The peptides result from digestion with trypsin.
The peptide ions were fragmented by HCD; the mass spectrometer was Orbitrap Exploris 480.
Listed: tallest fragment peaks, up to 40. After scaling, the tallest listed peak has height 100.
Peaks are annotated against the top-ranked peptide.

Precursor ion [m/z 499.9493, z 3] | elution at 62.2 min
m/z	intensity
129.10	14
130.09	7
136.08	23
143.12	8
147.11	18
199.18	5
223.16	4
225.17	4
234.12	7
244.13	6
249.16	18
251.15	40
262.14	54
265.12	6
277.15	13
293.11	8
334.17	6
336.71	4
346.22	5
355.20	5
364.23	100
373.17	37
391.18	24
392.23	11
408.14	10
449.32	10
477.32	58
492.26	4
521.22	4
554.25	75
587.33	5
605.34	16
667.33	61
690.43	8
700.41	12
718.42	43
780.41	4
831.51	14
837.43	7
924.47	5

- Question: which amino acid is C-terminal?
  K (lysine).

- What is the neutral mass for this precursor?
  It comes to 1496.826 Da, via (m/z − 1.00728) × 3.

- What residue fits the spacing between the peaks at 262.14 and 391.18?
  For a gap of 129.04, the match is glutamate (E), with residue mass 129.04.

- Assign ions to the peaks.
  147.11 (y(1)); 262.14 (y(2)); 391.18 (y(3)); 554.25 (y(4)); 667.33 (y(5)); 334.17 (y(5)++); 780.41 (y(6)); 837.43 (y(7)); 924.47 (y(8)); 251.15 (b(2)); 364.23 (b(3)); 477.32 (b(4)); 718.42 (b(7)); 831.51 (b(8)); 129.10 (y(1)-H2O); 130.09 (y(1)-NH3); 244.13 (y(2)-H2O); 373.17 (y(3)-H2O); 346.22 (b(3)-H2O); 700.41 (b(7)-H2O); 223.16 (a(2)); 449.32 (a(4)); 690.43 (a(7)); 249.16 (internal LY-CO); 265.12 (internal YE-CO); 277.15 (internal LY); 293.11 (internal YE); 355.20 (internal IPSG); 408.14 (internal YED); 521.22 (internal LYED); 136.08 (immonium Y)

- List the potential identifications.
    LHLIPSGILYEDK	0.99

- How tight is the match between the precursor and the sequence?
  The deviation from the calculated m/z of 499.9486 is +1.5 ppm.

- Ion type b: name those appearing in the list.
  b2, b3, b4, b7 and b8.